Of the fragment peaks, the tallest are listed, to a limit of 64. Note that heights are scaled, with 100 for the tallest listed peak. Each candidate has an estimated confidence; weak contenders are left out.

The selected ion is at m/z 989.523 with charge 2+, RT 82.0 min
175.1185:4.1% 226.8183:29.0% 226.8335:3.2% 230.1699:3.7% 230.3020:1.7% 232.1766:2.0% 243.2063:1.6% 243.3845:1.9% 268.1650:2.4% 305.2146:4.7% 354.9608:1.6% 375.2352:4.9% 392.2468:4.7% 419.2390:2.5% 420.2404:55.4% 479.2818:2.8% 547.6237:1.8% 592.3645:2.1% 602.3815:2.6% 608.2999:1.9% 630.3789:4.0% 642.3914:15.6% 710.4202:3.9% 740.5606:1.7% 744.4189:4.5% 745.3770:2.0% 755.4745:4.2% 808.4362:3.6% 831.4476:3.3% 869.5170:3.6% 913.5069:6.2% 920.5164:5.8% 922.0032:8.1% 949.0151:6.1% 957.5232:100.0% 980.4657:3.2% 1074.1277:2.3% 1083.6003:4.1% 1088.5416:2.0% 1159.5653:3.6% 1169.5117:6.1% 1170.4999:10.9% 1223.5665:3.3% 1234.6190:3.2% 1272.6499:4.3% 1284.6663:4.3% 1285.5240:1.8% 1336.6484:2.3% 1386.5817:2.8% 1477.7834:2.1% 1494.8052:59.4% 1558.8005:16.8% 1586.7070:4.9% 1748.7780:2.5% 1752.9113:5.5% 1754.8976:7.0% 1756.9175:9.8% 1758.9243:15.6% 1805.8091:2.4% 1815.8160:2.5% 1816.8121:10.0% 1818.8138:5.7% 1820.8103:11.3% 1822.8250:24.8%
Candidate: [+304.2071]-DPLNSM[+15.9949]MNIPAVLSR - possible, 55%; [+304.2071]-DPLNSMM[+15.9949]NIPAVLSR - possible, 40%
Localization is not certain.
Observed mass: 1977.031 Da
Marked peaks for the leading candidate: 175.12 = y1, 375.24 = y3, 642.39 = y6, 755.47 = y7, 869.52 = y8, 1234.62 = y11, 1558.80 = y14, 420.24 = b1, 630.38 = b3, 744.42 = b4, 831.45 = b5, 1223.57 = b8, 1336.65 = b9, 1083.60 = y10-CH4SO, 1284.67 = y12-CH4SO, 1494.81 = y14-CH4SO, 1159.57 = b8-CH4SO, 1272.65 = b9-CH4SO, 392.25 = a1, 602.38 = a3, 957.52 = precursor-CH4SO++, 268.17 = internal-PAV, 305.21 = tag ion

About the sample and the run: The protease used was trypsin. Acquisition was done on Orbitrap Fusion Lumos.